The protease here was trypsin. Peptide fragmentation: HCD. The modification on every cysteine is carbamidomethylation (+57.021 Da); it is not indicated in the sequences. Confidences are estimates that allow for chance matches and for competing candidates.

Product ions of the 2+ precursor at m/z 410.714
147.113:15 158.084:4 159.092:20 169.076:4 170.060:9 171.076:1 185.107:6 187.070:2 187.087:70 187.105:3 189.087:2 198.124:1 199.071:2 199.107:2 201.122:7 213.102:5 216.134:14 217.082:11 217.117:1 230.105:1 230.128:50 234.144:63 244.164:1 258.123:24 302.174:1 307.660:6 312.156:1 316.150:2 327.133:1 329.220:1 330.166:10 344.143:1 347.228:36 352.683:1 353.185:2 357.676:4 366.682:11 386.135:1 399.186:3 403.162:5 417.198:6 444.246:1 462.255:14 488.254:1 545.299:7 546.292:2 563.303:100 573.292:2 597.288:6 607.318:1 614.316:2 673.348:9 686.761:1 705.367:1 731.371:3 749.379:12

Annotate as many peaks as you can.
147.113 y1 +K | 234.144 y2 +S | 347.228 y3 +I | 462.255 y4 +D | 563.303 y5 +T | 749.379 y6 +W | 258.123 b2 +AW | 216.134 y2-H2O | 217.117 y2-NH3 | 329.220 y3-H2O | 444.246 y4-H2O | 731.371 y6-H2O | 366.682 y6-NH3 2+ | 230.128 a2 | 189.087 int TD-CO | 199.071 int TD-H2O | 201.122 int IS | 217.082 int TD | 312.156 int TDI-H2O | 316.150 int DIS | 330.166 int TDI | 403.162 int WTD | 417.198 int TDIS | 159.092 imm. W

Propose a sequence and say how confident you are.
* AWTDISK: firm

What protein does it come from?
Small ribosomal subunit protein bS1 (AZI86_17715, A0A150WFZ1, Bdellovibrio bacteriovorus), residues 106 to 112; it is shared, with other genes numbering 2.

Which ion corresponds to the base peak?
For m/z 563.303, the assignment is y5: the last 5 residues (TDISK), charge 1+.

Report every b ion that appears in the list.
b2.